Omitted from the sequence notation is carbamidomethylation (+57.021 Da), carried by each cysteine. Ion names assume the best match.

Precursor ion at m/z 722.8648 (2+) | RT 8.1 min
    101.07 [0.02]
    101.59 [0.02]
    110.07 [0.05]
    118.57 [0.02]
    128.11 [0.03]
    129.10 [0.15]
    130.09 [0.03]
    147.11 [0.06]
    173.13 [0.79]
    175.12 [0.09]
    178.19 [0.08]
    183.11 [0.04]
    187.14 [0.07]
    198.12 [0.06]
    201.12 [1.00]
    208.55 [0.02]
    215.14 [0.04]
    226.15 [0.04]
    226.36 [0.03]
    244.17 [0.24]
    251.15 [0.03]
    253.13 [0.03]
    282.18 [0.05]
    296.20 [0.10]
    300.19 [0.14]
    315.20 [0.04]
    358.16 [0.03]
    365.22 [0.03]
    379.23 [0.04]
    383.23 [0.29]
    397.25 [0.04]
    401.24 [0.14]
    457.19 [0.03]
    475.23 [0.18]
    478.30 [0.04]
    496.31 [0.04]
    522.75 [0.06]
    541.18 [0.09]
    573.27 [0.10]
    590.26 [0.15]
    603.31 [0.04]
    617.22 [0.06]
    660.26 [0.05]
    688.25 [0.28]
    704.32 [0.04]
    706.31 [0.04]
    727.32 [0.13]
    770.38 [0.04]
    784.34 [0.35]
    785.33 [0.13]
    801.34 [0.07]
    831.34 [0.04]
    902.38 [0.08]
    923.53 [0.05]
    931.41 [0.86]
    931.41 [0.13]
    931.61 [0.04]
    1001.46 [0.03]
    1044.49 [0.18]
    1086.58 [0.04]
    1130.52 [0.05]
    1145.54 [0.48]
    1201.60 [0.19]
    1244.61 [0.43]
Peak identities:
147.11  y1 +K
244.17  y2 +P
315.20  y3 +A
475.23  y4 +C
590.26  y5 +D
727.32  y6 +H
784.34  y7 +G
931.41  y8 +F
1044.49  y9 +I
522.75  y9(2+)
1145.54  y10 +T
573.27  y10(2+)
1244.61  y11 +V
201.12  b2 +TV
300.19  b3 +V
401.24  b4 +T
1130.52  b10
129.10  y1-H2O
130.09  y1-NH3
226.15  y2-H2O
183.11  b2-H2O
282.18  b3-H2O
383.23  b4-H2O
496.31  b5-H2O
173.13  a2
187.14  int. TI-CO
215.14  int. TI
457.19  int. FGHD
110.07  immonium H
Candidate: TVVTIFGHDCAPK
ID confidence: confident
Runners-up: none found
Error: -2.1 ppm
Share of listed intensity explained: 74%
Bonds covered: 11 of 12

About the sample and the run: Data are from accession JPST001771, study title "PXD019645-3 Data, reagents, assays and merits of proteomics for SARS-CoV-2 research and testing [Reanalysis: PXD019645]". Sample conditions: material: cells. Peptides were produced with trypsin as the protease. The data come from Orbitrap Fusion Lumos.